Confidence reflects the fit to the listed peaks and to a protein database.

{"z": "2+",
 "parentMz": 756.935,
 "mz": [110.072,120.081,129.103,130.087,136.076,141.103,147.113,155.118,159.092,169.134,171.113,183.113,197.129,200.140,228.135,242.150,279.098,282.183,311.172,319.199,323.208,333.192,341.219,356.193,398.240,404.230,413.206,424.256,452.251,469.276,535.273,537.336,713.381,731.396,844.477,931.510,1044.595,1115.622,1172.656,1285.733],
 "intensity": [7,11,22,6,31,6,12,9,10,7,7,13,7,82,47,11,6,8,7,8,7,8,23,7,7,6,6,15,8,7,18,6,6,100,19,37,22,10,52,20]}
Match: NLLGALSLPVSETAK (prob. 99%)
Intensity explained: 78%
Protein: 1-phosphatidylinositol 4,5-bisphosphate phosphodiesterase eta-1 (PLCH1, Q4KWH8)
Taxon: Homo sapiens
Residues whose order the peaks leave open: N1-L2, P9-V10, S11-E12, T13-A14
Fragment matches:
| m/z | ion |
|---|---|
| 731.40 | y7 |
| 200.14 | a2 |
| 1172.66 | y12 |
| 228.14 | b2 |
| 931.51 | y9 |
| 341.22 | b3 |
| 1044.60 | y10 |
| 129.10 | y1-H2O |
| 1285.73 | y13 |
| 844.48 | y8 |
| 535.27 | y5 |
| 147.11 | y1 |
| 242.15 | internal-LGA |
| 1115.62 | y11 |
| 452.25 | b5-NH3 |
| 319.20 | y3 |
| 398.24 | b4 |
| 171.11 | internal-LG |
| 323.21 | b3-H2O |
| 197.13 | internal-PV |
| 169.13 | internal-PV-CO |
| 469.28 | b5 |
| 130.09 | y1-NH3 |
| 713.38 | y7-H2O |
| 413.21 | internal-PVSE |

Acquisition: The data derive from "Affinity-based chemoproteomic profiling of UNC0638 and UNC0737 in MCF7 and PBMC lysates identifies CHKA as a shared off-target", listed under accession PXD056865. Species of origin: Homo sapiens. Affinity-based chemoproteomics was used to find protein targets of the G9a/GLP inhibitor UNC0638 and its inactive control UNC0737. A biotinylated UNC0638 analogue on streptavidin beads enriched binders from MCF7 or PBMC lysates pre-incubated with DMSO, UNC0638 or UNC0737 as competitors. Proteolysis: trypsin. Spectra from Q Exactive. Fragments with a clear isotope pattern were recalculated as singly charged ions.